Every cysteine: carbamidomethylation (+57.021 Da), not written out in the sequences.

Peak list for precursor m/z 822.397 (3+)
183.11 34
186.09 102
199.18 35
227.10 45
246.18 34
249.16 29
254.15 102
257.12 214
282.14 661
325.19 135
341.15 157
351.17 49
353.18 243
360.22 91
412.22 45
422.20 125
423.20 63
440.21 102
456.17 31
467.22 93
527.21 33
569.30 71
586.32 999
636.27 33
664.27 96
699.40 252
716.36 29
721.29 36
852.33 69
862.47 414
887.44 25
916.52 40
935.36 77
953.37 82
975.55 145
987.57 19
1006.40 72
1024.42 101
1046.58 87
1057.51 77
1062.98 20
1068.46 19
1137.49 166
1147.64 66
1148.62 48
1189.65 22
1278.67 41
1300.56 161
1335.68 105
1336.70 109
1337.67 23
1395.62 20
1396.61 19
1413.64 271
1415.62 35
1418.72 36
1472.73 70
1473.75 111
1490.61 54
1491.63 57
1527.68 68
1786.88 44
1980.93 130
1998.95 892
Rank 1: [Gln->pyro-Glu]-QVAANPDDQAHGMTAIYLPENVK - 0.99
Theoretical neutral mass: 2464.1693 Da
Matched intensity: 75%
Cleavages seen: 15 of 22
Observed mass: 2464.169 Da
Explained peaks: 246.18 -> y2; 360.22 -> y3; 586.32 -> y5; 699.40 -> y6; 862.47 -> y7; 975.55 -> y8; 1046.58 -> y9; 1147.64 -> y10; 1278.67 -> y11; 1335.68 -> y12; 1472.73 -> y13; 1786.88 -> y16; 1998.95 -> y18; 282.14 -> b3; 353.18 -> b4; 467.22 -> b5; 1490.61 -> b15; 569.30 -> y5-NH3; 1980.93 -> y18-H2O; 1300.56 -> b13-H2O; 183.11 -> a2; 254.15 -> a3; 325.19 -> a4; 186.09 -> int(AN); 227.10 -> int(PE); 257.12 -> int(AAN); 341.15 -> int(PEN); 440.21 -> int(PENV); 456.17 -> int(PDDQ); 527.21 -> int(PDDQA); 664.27 -> int(PDDQAH); 1491.63 -> b15 M+1

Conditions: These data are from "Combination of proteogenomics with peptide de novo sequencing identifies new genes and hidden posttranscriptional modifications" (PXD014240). The specimen is from Sordaria macrospora. enzyme=trypsin.